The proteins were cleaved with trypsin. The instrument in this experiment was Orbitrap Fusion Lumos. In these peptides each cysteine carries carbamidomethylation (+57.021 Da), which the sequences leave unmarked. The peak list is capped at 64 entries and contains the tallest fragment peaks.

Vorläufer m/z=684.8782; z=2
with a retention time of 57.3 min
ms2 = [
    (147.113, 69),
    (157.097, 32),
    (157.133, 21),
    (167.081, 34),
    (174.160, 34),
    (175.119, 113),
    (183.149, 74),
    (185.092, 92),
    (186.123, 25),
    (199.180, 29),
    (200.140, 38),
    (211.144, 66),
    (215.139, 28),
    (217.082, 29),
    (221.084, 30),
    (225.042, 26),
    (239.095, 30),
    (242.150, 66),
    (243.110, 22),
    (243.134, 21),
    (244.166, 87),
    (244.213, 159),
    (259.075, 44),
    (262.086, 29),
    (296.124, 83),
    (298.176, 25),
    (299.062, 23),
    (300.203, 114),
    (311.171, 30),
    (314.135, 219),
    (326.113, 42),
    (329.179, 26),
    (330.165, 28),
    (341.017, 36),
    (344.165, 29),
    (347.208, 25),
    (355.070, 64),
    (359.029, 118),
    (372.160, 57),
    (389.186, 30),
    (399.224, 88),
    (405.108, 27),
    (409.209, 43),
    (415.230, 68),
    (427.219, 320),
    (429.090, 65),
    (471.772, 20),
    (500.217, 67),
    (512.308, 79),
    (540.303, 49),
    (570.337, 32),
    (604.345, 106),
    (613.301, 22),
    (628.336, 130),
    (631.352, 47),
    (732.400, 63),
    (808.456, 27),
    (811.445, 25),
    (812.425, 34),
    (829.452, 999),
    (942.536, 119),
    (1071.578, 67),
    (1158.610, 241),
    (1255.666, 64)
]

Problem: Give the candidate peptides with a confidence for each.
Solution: IPSELPTGLTQGR (firm, 99%)

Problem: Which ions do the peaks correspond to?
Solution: 175.119 is y1; 631.352 is y6; 732.400 is y7; 829.452 is y8; 415.230 is y8^2; 942.536 is y9; 471.772 is y9^2; 1071.578 is y10; 1158.610 is y11; 1255.666 is y12; 628.336 is y12^2; 211.144 is b2; 298.176 is b3; 427.219 is b4; 540.303 is b5; 811.445 is y8-H2O; 812.425 is y8-NH3; 409.209 is b4-H2O; 183.149 is a2; 399.224 is a4; 512.308 is a5; 157.097 is internal-PS-CO; 167.081 is internal-PS-H2O; 185.092 is internal-PS; 215.139 is internal-LT; 217.082 is internal-SE; 243.134 is internal-EL; 296.124 is internal-PSE-H2O; 314.135 is internal-PSE; 330.165 is internal-SEL

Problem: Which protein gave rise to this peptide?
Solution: phosphatidylinositol 3-kinase (EHI_096560, C4LWG8), residues 245 to 257.

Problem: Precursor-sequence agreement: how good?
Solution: +0.7 ppm, based on a calculated m/z of 684.8777.

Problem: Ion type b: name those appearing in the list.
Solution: b2, b3, b4 and b5.